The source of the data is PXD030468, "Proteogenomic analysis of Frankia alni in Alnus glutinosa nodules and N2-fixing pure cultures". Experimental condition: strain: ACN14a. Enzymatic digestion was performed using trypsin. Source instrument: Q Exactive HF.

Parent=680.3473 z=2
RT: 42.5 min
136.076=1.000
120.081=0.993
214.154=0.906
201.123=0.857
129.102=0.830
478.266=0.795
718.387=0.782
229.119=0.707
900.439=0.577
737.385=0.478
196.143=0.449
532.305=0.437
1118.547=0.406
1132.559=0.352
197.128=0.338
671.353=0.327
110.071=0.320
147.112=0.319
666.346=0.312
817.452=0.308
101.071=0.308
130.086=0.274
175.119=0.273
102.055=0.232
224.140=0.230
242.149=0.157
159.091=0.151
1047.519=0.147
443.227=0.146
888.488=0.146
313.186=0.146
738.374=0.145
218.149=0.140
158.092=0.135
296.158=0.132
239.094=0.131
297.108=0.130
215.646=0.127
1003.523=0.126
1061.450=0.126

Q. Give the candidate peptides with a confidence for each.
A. QIAFYASTPAYK - 0.90

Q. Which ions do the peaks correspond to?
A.
  136.08 imm. Y
  120.08 imm. F
  214.15 a2
  129.10 y1-H2O
  478.27 y4
  900.44 y8
  737.39 y7
  1118.55 y10
  671.35 parent-H2O²⁺
  147.11 y1
  666.35 y6
  101.07 a1
  130.09 y1-NH3
  224.14 b2-H2O
  242.15 b2
  1047.52 y9
  443.23 b4-NH3
  313.19 b3
  296.16 b3-NH3

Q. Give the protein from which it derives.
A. N5,N10-methylenetetrahydromethanopterin reductase-related protein (FRAAL4774, Q0RGH2), residues 240 to 251.

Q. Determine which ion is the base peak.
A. The ion at m/z 136.076 is imm. Y, corresponding to the immonium ion of tyrosine.

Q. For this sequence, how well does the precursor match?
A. -5.1 ppm, based on a calculated m/z of 680.3508.